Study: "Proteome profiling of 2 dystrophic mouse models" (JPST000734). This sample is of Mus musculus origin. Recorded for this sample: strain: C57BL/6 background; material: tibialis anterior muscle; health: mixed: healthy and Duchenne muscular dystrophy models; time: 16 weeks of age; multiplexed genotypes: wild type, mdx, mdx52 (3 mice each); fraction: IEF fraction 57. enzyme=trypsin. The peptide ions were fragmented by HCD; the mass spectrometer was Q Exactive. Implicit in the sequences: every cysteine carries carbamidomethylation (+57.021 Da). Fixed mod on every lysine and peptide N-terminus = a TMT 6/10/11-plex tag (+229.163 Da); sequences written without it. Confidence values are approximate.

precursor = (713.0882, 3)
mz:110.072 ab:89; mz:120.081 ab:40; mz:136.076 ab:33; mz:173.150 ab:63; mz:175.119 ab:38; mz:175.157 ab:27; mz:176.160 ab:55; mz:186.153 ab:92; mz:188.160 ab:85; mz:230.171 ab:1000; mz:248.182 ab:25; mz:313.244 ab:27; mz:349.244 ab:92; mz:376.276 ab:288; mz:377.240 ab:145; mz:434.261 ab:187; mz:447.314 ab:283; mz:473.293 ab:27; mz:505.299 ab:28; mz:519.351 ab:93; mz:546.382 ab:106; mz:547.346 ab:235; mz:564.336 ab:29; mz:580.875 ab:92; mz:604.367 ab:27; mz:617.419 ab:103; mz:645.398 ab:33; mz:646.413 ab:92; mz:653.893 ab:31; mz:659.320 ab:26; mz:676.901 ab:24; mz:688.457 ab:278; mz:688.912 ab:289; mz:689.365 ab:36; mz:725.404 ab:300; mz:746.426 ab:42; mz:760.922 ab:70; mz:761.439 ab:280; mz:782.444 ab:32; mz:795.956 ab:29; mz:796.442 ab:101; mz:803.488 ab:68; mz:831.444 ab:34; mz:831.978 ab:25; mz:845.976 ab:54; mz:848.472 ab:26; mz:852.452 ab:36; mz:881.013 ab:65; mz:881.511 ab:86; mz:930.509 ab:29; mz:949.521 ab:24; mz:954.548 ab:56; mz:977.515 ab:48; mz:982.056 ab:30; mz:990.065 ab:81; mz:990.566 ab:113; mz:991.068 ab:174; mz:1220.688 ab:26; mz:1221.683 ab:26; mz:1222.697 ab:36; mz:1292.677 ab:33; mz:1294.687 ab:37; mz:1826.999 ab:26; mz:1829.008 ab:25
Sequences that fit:
1. FGLVDSEKDAAVAK, probability 99%
Modifications: only the fixed ones | Mass error: +1.3 ppm | Bond coverage: 13 of 13 | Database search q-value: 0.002 | Protein: Calsequestrin-1 (Casq1, O09165) | Protein positions: 106-119 | Protein's organism: Mus musculus | Cleavage: one end was not made by the enzyme
Peaks accounted for:
mz:110.072 ab:89 <?>; mz:120.081 ab:40 <immonium F>; mz:136.076 ab:33 <?>; mz:173.150 ab:63 <?>; mz:175.119 ab:38 <?>; mz:175.157 ab:27 <?>; mz:176.160 ab:55 <?>; mz:186.153 ab:92 <?>; mz:188.160 ab:85 <?>; mz:230.171 ab:1000 <intact tag>; mz:248.182 ab:25 <?>; mz:313.244 ab:27 <?>; mz:349.244 ab:92 <a1+>; mz:376.276 ab:288 <y1+>; mz:377.240 ab:145 <b1+>; mz:434.261 ab:187 <b2+>; mz:447.314 ab:283 <y2+>; mz:473.293 ab:27 <internal-KD>; mz:505.299 ab:28 <?>; mz:519.351 ab:93 <a3+>; mz:546.382 ab:106 <y3+>; mz:547.346 ab:235 <b3+>; mz:564.336 ab:29 <?>; mz:580.875 ab:92 <y7++>; mz:604.367 ab:27 <?>; mz:617.419 ab:103 <y4+>; mz:645.398 ab:33 <y8++>; mz:646.413 ab:92 <b4+>; mz:653.893 ab:31 <?>; mz:659.320 ab:26 <?>; mz:676.901 ab:24 <?>; mz:688.457 ab:278 <y5+>; mz:688.912 ab:289 <y9++>; mz:689.365 ab:36 <internal-DSEK>; mz:725.404 ab:300 <b9++>; mz:746.426 ab:42 <y10++>; mz:760.922 ab:70 <b10++>; mz:761.439 ab:280 <b5+>; mz:782.444 ab:32 <?>; mz:795.956 ab:29 <y11++>; mz:796.442 ab:101 <b11++>; mz:803.488 ab:68 <y6+>; mz:831.444 ab:34 <?>; mz:831.978 ab:25 <?>; mz:845.976 ab:54 <b12++>; mz:848.472 ab:26 <b6+>; mz:852.452 ab:36 <?>; mz:881.013 ab:65 <y13++>; mz:881.511 ab:86 <y13++ iso1>; mz:930.509 ab:29 <?>; mz:949.521 ab:24 <a7+>; mz:954.548 ab:56 <?>; mz:977.515 ab:48 <b7+>; mz:982.056 ab:30 <?>; mz:990.065 ab:81 <?>; mz:990.566 ab:113 <?>; mz:991.068 ab:174 <?>; mz:1220.688 ab:26 <?>; mz:1221.683 ab:26 <?>; mz:1222.697 ab:36 <?>; mz:1292.677 ab:33 <?>; mz:1294.687 ab:37 <?>; mz:1826.999 ab:26 <?>; mz:1829.008 ab:25 <?>